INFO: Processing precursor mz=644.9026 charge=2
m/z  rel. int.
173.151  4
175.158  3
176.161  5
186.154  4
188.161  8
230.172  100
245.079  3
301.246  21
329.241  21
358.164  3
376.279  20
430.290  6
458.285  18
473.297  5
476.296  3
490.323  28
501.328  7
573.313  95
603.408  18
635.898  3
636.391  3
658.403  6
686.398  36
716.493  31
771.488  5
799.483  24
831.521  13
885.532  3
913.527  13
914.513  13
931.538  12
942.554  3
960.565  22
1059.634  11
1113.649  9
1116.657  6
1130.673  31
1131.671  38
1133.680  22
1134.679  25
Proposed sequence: (tmt)-VEDLLNK(tmt) [confident, 99%]
Mods: a TMT 6/10/11-plex tag on the N-terminus and a TMT 6/10/11-plex tag on K7
Precursor mass error: +7.9 ppm
Bond coverage: 6 of 6
Source protein: Alanine--tRNA ligase (alaS, B8FQC2)
Protein's organism: Desulfitobacterium hafniense
Precursor neutral mass: 1287.791 Da
Order taken from the database: none
Peak labels: 230.172 = cleaved tag | 245.079 = internal ED | 301.246 = a1 | 329.241 = b1 | 358.164 = internal EDL | 376.279 = y1 | 430.290 = a2 | 458.285 = b2 | 473.297 = y2-NH3 | 490.323 = y2 | 573.313 = b3 | 603.408 = y3 | 635.898 = parent-H2O++ | 636.391 = parent-NH3++ | 658.403 = a4 | 686.398 = b4 | 716.493 = y4 | 771.488 = a5 | 799.483 = b5 | 831.521 = y5 | 885.532 = a6 | 913.527 = b6 | 942.554 = y6-H2O | 960.565 = y6

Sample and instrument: organism=Desulfitobacterium hafniense DCB-2. Conditions of this sample: strain: DCB-2; material: cells; extract: OFF-Gel peptide fraction; fraction: 01. Digestion was done with trypsin. Instrument: Orbitrap Fusion Lumos, HCD.